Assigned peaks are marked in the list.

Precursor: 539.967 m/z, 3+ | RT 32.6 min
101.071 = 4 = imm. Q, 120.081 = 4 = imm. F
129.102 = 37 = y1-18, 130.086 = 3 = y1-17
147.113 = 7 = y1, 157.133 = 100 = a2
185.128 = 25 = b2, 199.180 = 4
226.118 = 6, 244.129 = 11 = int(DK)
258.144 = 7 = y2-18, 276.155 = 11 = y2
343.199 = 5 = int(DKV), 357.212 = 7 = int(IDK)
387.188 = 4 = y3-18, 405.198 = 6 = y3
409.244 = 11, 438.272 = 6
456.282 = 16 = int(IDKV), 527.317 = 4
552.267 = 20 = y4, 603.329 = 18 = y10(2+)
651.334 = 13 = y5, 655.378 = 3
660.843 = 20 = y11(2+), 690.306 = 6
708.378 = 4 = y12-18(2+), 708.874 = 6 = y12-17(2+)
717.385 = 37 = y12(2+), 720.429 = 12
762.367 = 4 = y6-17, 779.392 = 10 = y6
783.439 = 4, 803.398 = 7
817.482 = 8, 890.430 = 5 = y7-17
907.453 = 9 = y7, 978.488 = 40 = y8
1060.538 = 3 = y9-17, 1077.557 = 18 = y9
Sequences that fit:
#1 AIIDKVAQQVFEEK, very strong, 99%
Calculated monoisotopic mass: 1616.8774 Da | Matched intensity: 86% | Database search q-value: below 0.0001 | Protein's organism: Akkermansia muciniphila

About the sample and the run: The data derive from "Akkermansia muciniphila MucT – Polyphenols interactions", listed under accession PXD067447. The sample was taken from Akkermansia muciniphila ATCC BAA-835. Recorded for this sample: strain: MucT (ATCC BAA-835); material: cells; medium: basal medium; treatment: vehicle control; time: 12 h. Cleavage enzyme: trypsin. MS instrument: Orbitrap Exploris 480 | fragmentation: HCD.